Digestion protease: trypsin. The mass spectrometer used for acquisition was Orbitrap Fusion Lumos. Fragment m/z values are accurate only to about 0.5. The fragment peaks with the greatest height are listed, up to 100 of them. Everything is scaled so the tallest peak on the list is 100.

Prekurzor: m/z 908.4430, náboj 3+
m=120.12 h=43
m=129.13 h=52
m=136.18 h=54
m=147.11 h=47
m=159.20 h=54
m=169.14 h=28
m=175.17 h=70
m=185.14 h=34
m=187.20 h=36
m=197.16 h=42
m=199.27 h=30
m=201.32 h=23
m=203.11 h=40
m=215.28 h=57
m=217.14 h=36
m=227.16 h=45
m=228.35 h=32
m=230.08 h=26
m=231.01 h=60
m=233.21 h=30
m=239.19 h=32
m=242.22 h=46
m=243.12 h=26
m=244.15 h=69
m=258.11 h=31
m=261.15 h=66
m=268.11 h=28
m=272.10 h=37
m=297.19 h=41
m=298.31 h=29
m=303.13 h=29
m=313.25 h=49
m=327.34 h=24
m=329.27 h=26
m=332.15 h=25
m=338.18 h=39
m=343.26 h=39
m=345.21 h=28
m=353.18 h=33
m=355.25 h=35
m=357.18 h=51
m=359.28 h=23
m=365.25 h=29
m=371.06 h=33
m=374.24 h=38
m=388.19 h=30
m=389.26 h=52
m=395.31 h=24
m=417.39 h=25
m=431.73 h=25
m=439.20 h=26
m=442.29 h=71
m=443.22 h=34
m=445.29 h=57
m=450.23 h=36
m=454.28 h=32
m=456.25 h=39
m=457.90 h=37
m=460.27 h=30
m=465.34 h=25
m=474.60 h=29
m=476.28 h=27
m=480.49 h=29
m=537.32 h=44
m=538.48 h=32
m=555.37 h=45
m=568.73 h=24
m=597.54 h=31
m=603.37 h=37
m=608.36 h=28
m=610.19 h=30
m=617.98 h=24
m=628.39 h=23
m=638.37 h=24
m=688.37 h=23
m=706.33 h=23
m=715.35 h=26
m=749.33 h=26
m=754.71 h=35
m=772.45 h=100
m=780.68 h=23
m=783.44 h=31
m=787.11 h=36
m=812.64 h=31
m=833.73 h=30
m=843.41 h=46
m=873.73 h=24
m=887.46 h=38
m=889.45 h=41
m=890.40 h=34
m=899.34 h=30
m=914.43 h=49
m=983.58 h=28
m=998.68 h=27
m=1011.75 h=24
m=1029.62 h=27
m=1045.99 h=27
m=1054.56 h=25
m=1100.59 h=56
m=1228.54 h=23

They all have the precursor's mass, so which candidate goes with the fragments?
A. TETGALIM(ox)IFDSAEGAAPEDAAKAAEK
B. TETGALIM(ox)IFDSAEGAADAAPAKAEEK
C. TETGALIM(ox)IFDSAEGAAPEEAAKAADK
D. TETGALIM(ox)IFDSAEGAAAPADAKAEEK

B - TETGALIM(ox)IFDSAEGAADAAPAKAEEK. Matched b and y fragment ions: 12 for A, 19 for B, 14 for C and 16 for D.

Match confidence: 99%
Assignments: 120.12 imm(F), 129.13 y1-H2O, 147.11 y1, 203.11 a2, 231.01 b2, 332.15 b3, 389.26 b4, 417.39 b8^2, 460.27 b5, 476.28 y4, 715.35 y15^2, 772.45 y7, 812.64 b16^2, 843.41 y8, 889.45 y18^2, 914.43 y9, 1029.62 y10, 1100.59 y11, 1228.54 y13